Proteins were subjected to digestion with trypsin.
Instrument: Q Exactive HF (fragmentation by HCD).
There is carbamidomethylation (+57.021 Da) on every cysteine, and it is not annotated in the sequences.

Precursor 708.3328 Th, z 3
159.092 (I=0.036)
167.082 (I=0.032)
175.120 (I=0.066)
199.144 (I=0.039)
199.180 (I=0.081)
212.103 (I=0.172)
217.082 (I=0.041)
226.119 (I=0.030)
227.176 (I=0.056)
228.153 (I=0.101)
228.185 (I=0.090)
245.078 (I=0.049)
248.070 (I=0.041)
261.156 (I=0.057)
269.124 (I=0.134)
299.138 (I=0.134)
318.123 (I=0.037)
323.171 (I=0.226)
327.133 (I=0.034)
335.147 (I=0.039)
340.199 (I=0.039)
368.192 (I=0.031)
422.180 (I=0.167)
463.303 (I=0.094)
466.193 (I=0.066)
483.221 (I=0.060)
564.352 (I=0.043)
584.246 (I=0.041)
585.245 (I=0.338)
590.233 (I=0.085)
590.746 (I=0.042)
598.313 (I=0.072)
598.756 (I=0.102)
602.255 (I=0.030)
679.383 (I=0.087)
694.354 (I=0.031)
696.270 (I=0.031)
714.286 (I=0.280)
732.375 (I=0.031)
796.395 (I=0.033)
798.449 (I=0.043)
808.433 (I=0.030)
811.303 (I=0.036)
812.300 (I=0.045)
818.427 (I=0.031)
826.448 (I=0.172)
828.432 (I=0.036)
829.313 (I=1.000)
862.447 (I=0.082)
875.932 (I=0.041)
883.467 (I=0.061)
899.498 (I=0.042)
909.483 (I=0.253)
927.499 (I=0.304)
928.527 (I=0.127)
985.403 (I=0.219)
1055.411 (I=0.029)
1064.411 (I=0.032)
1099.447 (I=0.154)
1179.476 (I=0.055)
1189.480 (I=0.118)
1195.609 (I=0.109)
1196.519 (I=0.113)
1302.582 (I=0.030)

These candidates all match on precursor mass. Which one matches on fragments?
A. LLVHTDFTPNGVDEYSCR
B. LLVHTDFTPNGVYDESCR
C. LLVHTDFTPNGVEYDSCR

A fits best. b and y ions that find a matching peak: 19 for A, 17 for B and 17 for C.

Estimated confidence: high, 99%
Annotated peaks:
829.313  y_6
585.245  y_4
927.499  b_8
714.286  y_5
909.483  b_8-H2O
985.403  y_8
212.103  internal PN
826.448  b_7
422.180  y_3
1099.447  y_9
269.124  internal PNG
1196.519  y_10
1195.609  b_11
598.756  y_10^2+
463.303  b_4
679.383  b_6
590.233  y_10-NH3^2+
199.180  a_2
598.313  b_11^2+
175.120  y_1
483.221  internal PNGVD
227.176  b_2
1179.476  y_10-NH3
245.078  internal DE
812.300  y_6-NH3
564.352  b_5
798.449  a_7
899.498  a_8
248.070  internal SC
217.082  internal TD
335.147  y_2
340.199  b_6^2+
318.123  y_2-NH3
811.303  y_6-H2O
368.192  internal PNGV
696.270  y_5-H2O
808.433  b_7-H2O